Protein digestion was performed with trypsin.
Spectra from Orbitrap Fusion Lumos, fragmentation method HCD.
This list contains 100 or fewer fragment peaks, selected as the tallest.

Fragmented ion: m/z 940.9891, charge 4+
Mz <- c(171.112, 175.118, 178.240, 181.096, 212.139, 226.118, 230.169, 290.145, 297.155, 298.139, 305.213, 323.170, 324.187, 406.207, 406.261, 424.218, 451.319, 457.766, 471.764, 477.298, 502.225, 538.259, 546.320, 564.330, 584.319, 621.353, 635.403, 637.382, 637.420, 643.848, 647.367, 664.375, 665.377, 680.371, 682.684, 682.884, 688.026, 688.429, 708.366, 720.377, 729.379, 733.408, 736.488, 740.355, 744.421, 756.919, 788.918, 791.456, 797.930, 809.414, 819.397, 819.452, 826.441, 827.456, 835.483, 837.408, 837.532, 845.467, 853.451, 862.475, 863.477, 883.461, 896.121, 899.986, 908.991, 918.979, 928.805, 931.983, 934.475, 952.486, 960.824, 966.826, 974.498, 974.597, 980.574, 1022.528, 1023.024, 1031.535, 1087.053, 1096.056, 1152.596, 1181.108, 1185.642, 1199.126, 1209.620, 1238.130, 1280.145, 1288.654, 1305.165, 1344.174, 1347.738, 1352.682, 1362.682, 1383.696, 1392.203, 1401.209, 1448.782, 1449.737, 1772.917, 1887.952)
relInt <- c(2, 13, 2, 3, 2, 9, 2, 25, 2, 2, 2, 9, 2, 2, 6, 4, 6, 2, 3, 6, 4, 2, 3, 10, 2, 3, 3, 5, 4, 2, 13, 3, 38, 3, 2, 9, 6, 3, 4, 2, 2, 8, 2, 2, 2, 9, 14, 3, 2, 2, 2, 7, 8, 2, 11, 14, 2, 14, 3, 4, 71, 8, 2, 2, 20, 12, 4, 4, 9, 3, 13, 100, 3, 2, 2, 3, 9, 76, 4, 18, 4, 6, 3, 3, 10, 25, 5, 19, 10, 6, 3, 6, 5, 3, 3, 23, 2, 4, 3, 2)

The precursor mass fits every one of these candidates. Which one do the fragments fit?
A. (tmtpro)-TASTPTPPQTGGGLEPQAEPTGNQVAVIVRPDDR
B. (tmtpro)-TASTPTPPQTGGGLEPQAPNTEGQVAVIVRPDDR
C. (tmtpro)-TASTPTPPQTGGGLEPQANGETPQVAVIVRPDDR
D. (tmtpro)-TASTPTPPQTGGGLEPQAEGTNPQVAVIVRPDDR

Answer C: (tmtpro)-TASTPTPPQTGGGLEPQANGETPQVAVIVRPDDR. Matched b and y ions stand at 24 for A, 24 for B, 28 for C and 25 for D.

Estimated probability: 0.99
Annotated peaks: 175.118 [y1], 290.145 [y2], 502.225 [y4], 682.884 [y12(2+)], 733.408 [y13(2+)], 797.930 [y14(2+)], 826.441 [y15(2+)], 883.461 [y16(2+)], 918.979 [y17(2+)], 1031.535 [y19(2+)], 688.026 [y19(3+)], 1096.056 [y20(2+)], 1152.596 [y21(2+)], 1181.108 [y22(2+)], 1209.620 [y23(2+)], 1238.130 [y24(2+)], 1288.654 [y25(2+)], 1352.682 [y26(2+)], 1401.209 [y27(2+)], 934.475 [y27(3+)], 1449.737 [y28(2+)], 966.826 [y28(3+)], 406.261 [b1], 477.298 [b2], 564.330 [b3], 665.377 [b4], 863.477 [b6], 1185.642 [b9], 853.451 [y7-NH3], 1347.738 [y12-NH3], 1448.782 [y13-NH3], 788.918 [y14-H2O(2+)], 974.498 [y18-NH3(2+)], 1022.528 [y19-H2O(2+)], 1023.024 [y19-NH3(2+)], 1087.053 [y20-H2O(2+)], 1280.145 [y25-NH3(2+)], 1344.174 [y26-NH3(2+)], 1392.203 [y27-H2O(2+)], 546.320 [b3-H2O], 647.367 [b4-H2O], 744.421 [b5-H2O], 845.467 [b6-H2O], 1383.696 [b12-NH3], 637.382 [a4], 835.483 [a6], 171.112 [internal GL], 226.118 [internal PQ], 297.155 [internal PQA], 323.170 [internal PPQ], 424.218 [internal TPPQ], 538.259 [internal PPQTGG], 305.213 [whole tag]